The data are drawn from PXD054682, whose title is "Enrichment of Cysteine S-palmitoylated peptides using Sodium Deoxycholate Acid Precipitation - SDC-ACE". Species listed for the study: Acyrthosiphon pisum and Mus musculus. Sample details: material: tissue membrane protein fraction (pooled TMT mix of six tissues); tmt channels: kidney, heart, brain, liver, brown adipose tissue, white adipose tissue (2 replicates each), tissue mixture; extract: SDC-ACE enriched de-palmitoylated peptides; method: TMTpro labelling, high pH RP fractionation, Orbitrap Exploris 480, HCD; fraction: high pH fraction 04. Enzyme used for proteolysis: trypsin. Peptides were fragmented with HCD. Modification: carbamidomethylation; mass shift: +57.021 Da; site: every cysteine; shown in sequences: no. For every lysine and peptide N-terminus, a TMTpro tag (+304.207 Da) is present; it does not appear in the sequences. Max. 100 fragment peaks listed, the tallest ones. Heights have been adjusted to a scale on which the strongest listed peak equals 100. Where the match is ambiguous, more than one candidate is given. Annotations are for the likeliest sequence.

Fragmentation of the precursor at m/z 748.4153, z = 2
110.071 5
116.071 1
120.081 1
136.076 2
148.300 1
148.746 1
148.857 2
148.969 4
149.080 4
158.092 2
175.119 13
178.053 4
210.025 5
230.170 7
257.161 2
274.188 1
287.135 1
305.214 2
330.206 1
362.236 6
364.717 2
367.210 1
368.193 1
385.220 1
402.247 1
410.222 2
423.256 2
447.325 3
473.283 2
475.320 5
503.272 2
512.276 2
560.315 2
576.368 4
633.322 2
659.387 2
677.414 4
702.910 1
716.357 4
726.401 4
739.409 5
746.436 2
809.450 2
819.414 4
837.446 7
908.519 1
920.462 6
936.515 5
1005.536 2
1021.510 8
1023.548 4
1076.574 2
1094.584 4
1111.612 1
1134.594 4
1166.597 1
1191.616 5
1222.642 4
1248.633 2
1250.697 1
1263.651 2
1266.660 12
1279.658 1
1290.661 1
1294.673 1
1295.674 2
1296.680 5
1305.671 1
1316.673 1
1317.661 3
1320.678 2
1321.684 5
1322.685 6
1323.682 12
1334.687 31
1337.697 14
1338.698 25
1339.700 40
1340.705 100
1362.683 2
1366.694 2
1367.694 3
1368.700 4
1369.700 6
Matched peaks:
175.119: y1 +R
274.188: y2 +V
402.247: y3 +Q
473.283: y4 +A
560.315: y5 +S
659.387: y6 +V
819.414: y7 +C
920.462: y8 +T
1021.510: y9 +T
1134.594: y10 +L
362.236: b1 +G
475.320: b2 +L
576.368: b3 +T
677.414: b4 +T
837.446: b5 +C
936.515: b6 +V
1023.548: b7 +S
1094.584: b8 +A
1222.642: b9 +Q
158.092: y1-NH3
257.161: y2-NH3
385.220: y3-NH3
1005.536: b7-H2O
1076.574: b8-H2O
447.325: a2
809.450: a5
908.519: a6
739.409: prec-H2O²⁺
287.135: internal-SAQ
305.214: cleaved tag
Matches:
* GLTTCVSAQVR - 99%
Modifications: only the fixed ones
Molecular formula: C56[13C]7H111N17[15N]2O20S
Calculated mass: 1494.8149 Da
Error: +0.8 ppm
Source protein: NADH dehydrogenase [ubiquinone] 1 alpha subcomplex subunit 11 (Ndufa11, Q9D8B4)
Residues: 71-81
Neutral mass: 1494.816 Da
Specificity: one end was not made by the enzyme
Stretches of unproven order: none